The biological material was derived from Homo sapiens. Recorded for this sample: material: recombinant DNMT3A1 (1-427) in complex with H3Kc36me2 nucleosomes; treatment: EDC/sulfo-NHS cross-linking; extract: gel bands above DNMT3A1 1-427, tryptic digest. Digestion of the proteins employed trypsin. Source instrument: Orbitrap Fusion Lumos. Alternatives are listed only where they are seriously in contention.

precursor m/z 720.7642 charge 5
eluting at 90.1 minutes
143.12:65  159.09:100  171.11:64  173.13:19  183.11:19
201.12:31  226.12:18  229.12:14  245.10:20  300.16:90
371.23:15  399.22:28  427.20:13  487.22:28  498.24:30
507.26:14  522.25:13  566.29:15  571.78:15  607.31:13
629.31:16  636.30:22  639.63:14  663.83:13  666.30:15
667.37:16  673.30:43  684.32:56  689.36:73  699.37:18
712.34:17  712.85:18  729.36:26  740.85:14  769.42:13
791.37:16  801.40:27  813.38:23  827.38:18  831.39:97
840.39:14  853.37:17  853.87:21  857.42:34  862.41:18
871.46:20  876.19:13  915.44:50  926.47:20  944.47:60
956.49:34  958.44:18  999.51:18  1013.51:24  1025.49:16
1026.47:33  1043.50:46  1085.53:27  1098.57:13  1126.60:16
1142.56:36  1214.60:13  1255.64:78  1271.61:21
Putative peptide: VTVEHPDKLEEKFPQVAATGD(-h2o)GPDIIFWAHDR, very weak, 35%
Ion assignments:
159.09  imm W
173.13  a2
183.11  b2-H2O
201.12  b2
371.23  int. KLE
427.20  y3
498.24  y4
566.29  b5
663.83  y11²⁺
666.30  y5-H2O
684.32  y5
712.34  y12²⁺
712.85  y12²⁺+i
740.85  y13²⁺
791.37  y14²⁺
813.38  y6-H2O
831.39  y6
862.41  y16²⁺
926.47  y7-H2O
944.47  y7
1142.56  b31³⁺